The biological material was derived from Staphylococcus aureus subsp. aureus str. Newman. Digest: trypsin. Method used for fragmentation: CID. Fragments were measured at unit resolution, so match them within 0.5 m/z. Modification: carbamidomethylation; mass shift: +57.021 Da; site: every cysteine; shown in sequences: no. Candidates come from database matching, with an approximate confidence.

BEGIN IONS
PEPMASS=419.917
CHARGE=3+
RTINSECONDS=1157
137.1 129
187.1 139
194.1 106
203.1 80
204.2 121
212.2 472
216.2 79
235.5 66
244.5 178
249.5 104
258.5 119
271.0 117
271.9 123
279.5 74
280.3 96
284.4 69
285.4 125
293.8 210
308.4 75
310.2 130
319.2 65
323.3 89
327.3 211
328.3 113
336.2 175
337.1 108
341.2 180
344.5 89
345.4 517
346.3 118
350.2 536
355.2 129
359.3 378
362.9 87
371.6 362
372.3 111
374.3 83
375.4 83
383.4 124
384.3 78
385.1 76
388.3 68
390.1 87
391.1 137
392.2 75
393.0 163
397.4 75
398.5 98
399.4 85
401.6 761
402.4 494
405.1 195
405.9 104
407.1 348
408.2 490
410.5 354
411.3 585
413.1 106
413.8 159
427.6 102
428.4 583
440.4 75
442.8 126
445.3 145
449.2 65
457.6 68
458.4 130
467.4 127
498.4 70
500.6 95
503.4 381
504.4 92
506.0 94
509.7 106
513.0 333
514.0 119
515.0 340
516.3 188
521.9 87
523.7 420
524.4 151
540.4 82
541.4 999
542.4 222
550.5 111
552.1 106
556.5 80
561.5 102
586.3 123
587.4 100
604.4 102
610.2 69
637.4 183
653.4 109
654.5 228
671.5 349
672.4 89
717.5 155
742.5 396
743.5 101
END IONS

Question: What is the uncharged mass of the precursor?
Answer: Using (m/z − 1.00728) × 3, the mass is 1256.729 Da.

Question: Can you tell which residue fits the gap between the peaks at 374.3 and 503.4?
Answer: It works out to 129.1, which fits glutamate (E) (residue mass 129.0).

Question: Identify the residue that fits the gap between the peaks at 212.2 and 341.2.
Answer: For a gap of 129.0, the match is glutamate (E), with residue mass 129.0.

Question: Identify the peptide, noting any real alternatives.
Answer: R(+10)K(+8)AETLISEGK(+8) (confidence 99%)

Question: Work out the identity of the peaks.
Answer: y5 = 541.4 | y4 = 428.4 | y2 = 212.2 | b9++ = 523.7 | b4 = 503.4 | b6++ = 359.3 | y6 = 654.5 | y5 isotope = 542.4 | y3 = 341.2 | b6 = 717.5 | y8++ = 442.8 | b5 = 604.4 | b4 isotope = 504.4 | y3-H2O = 323.3 | b3 = 374.3

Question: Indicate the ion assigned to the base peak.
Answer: m/z 541.4 is y5: the last 5 residues (ISEGK), charge 1+.